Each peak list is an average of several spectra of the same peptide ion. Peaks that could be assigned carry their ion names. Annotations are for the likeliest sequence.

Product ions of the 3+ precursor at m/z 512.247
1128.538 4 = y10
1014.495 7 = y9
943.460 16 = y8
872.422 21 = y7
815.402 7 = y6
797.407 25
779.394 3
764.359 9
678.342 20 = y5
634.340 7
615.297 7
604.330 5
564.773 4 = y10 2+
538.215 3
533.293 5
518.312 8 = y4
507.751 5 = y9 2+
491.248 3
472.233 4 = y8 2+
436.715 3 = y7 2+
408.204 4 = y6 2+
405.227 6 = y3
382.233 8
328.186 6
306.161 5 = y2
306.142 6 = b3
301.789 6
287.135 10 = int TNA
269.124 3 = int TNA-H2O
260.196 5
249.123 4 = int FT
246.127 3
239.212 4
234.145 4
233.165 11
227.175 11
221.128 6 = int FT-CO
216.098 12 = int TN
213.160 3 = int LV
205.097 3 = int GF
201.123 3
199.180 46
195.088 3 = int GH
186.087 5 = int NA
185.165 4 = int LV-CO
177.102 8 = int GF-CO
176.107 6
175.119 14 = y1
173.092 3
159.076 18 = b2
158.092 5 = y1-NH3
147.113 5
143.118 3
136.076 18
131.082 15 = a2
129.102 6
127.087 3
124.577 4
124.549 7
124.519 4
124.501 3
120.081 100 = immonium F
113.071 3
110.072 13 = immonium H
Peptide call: TGFTNAAGHC[Carbamidomethyl]LVMR
Est. probability: 99%
Monoisotopic mass: 1533.7181 Da
Bond coverage: 12 of 13
From protein: D-alanyl-D-alanine endopeptidase (pbpG, P0AFI5)
Taxon: Escherichia coli

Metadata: The sample derives from Escherichia coli. Fragmentation was carried out by HCD.